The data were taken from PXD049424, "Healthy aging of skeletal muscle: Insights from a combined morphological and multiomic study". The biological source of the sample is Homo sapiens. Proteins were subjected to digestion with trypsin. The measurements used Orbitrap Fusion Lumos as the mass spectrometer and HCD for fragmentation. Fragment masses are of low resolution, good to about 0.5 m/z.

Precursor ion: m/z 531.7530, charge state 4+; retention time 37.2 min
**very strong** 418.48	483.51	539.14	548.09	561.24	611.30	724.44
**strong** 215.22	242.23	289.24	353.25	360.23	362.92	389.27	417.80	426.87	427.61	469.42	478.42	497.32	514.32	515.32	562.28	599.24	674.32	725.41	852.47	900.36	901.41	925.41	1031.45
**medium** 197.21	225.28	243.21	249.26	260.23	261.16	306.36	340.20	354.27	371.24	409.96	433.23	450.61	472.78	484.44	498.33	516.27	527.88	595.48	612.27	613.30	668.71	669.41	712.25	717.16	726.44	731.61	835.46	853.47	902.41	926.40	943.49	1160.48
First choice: KMEGDLNE(-h2o)MEIQLNHANR
Assignment confidence: moderate, 75%
Close rivals: KMEGDLNEME(-h2o)IQLNHANR (very low, 15%)
Fragment matches (best match): y4^2+ at 249.26; b2 at 260.23; y2 at 289.24; y5^2+ at 306.36; y3 at 360.23; y6^2+ at 362.92; b3-H2O at 371.24; b3 at 389.27; y7^2+ at 426.87; y8^2+ at 483.51; y4 at 497.32; y4 13C at 498.33; y9^2+ at 548.09; b5 at 561.24; b5 13C at 562.28; y5 at 611.30; y5 13C at 612.27; y11^2+ at 668.71; b6 at 674.32; y6 at 724.44; y6 13C at 725.41; y7-NH3 at 835.46; y7 at 852.47; y7 13C at 853.47